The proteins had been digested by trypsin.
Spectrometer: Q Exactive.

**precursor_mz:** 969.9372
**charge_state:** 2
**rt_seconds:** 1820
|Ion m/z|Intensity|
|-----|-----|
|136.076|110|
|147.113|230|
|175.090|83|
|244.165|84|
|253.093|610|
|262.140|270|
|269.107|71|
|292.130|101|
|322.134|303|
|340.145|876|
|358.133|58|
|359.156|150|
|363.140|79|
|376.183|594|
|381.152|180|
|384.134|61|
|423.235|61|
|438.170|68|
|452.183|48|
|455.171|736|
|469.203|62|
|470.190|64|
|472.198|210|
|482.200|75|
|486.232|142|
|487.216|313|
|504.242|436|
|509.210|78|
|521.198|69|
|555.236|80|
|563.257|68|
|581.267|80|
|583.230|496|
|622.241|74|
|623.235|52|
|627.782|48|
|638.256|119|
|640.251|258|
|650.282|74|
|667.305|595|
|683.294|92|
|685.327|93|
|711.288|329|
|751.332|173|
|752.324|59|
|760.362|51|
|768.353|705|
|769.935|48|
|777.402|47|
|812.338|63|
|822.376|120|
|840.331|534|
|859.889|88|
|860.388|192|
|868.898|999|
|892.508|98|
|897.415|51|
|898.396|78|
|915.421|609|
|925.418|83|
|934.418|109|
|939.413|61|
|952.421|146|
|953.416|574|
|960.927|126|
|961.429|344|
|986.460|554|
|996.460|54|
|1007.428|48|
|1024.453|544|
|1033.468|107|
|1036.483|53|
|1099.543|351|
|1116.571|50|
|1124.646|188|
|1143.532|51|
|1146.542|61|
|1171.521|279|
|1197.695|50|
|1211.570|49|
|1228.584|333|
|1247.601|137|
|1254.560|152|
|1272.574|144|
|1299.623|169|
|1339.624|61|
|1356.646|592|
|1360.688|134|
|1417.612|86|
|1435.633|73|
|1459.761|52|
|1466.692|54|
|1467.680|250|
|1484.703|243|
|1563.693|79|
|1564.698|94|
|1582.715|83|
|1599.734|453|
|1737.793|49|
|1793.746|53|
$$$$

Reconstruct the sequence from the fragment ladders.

The 2+ precursor ion, m/z 969.9372, has neutral mass 1937.860 Da.

Take water plus a proton (19.018) as the start and read the y series from the C-terminus:
y1 147.113: +128.095 = K
y2 262.140: +115.027 = D
y3 376.183: +114.043 = N
y4 504.242: +128.059 = Q
y5 667.305: +163.063 = Y
y6 768.353: +101.048 = T
y7 915.421: +147.068 = F
y8 986.460: +71.039 = A
y9 1099.543: +113.083 = L/I
y10 1228.584: +129.041 = E
y11 1299.623: +71.039 = A
y12 1356.646: +57.023 = G
y13 1484.703: +128.057 = Q
y14 1599.734: +115.031 = D
Last y ion to MH+: 339.13 = residues not identified by this step

b series (read from the N-terminus; start 1.007, a proton):
b(n) 340.145: +339.138 = residues not identified by this step
b(n) 455.171: +115.026 = D
b(n) 583.230: +128.059 = Q
b(n) 640.251: +57.021 = G
b(n) 711.288: +71.037 = A
b(n) 840.331: +129.043 = E
b(n) 953.416: +113.085 = L/I
b(n) 1024.453: +71.037 = A
b(n) 1171.521: +147.068 = F
b(n) 1272.574: +101.053 = T
b(n) 1435.633: +163.059 = Y
b(n) 1563.693: +128.060 = Q
Last b ion to whole peptide (MH+, less water): 357.16 = residues not identified by this step

Partial sequence: [339.138 Da]DQGAELAFTYQNDK. I and L are not distinguished.

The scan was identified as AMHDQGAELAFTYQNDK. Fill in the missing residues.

AMH weighs 339.137, for the gap of 339.138.
Total: 1937.858 Da calculated, 1937.860 Da from the precursor.

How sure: 0.99
Fragment assignments: imm(Y) at 136.08; y1 at 147.11; a2 at 175.09; int HD at 253.09; y2 at 262.14; int MH at 269.11; int YQ at 292.13; b3-18 at 322.13; b3 at 340.15; int QND at 358.13; y3-17 at 359.16; y3 at 376.18; int HDQ at 381.15; int MHD at 384.13; int HDQG at 438.17; b4 at 455.17; y4-18 at 486.23; y4-17 at 487.22; y4 at 504.24; int YQND at 521.20; a5 at 555.24; b5 at 583.23; b6-18 at 622.24; b6-18 isotope at 623.24; b12-18(2+) at 627.78; b6 at 640.25; y5-17 at 650.28; y5 at 667.31; a7 at 683.29; b7 at 711.29; y6-17 at 751.33; y6-17 isotope at 752.32; y6 at 768.35; a8 at 812.34; b8 at 840.33; y15-18(2+) at 859.89; y15-17(2+) at 860.39; y15(2+) at 868.90; y7-18 at 897.42; y7-17 at 898.40; y7 at 915.42; y16-18(2+) at 925.42; y16(2+) at 934.42; b9 at 953.42; parent-18(2+) at 960.93; parent-17(2+) at 961.43; y8 at 986.46; a10 at 996.46; b10-17 at 1007.43; b10 at 1024.45; y9 at 1099.54; a11 at 1143.53; b11 at 1171.52; y10-17 at 1211.57; y10 at 1228.58; b12-18 at 1254.56; b12 at 1272.57; y11 at 1299.62; y12-17 at 1339.62; y12 at 1356.65; b13-18 at 1417.61; b13 at 1435.63; y13-18 at 1466.69; y13-17 at 1467.68; y13 at 1484.70; b14 at 1563.69; b14 isotope at 1564.70; y14-17 at 1582.72; y14 at 1599.73